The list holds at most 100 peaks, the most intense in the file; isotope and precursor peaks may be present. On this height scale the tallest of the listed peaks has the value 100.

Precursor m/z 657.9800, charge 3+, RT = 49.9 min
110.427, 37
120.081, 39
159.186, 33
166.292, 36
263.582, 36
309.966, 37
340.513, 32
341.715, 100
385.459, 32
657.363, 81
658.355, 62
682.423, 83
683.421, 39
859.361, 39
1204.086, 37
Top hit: MIHMSMQMGNEPPISLR (prob. 60%); or anything else (prob. 40%)
Ion assignments: 341.715: y(6)^2 | 682.423: y(6) | 859.361: b(7) | 683.421: y(6) isotope

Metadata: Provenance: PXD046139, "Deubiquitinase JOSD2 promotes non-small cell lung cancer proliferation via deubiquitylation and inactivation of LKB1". Biological source: Homo sapiens. The sample: material: cell lysate affinity pull-down. Proteolysis was carried out with trypsin. Data were collected with HCD fragmentation on Q Exactive Plus.